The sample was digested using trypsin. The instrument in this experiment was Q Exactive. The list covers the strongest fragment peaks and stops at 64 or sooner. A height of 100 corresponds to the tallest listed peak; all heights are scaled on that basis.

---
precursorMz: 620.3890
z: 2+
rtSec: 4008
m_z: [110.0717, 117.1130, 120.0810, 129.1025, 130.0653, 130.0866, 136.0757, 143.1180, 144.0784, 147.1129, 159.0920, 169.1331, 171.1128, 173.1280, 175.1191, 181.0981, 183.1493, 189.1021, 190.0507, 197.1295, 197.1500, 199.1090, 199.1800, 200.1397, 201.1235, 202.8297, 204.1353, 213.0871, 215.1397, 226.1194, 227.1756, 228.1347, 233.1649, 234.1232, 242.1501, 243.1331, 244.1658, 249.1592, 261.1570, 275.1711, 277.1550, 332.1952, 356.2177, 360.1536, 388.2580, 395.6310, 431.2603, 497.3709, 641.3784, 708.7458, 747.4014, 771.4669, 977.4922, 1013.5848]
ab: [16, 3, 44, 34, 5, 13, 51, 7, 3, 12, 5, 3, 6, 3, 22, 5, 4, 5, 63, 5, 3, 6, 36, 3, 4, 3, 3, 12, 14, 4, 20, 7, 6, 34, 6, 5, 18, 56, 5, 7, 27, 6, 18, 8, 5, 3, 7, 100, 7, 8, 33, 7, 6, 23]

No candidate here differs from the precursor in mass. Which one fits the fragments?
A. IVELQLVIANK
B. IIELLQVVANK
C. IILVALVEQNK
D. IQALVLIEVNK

The answer is B, IIELLQVVANK. Totals of matched b and y ions: 3 for A, 8 for B, 4 for C and 3 for D.

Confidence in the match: 0.99
Fragment matches: {"147.1129": "y1", "261.1570": "y2", "332.1952": "y3", "431.2603": "y4", "771.4669": "y7", "1013.5848": "y9", "227.1756": "b2", "356.2177": "b3", "129.1025": "y1-H2O", "130.0866": "y1-NH3", "199.1800": "a2"}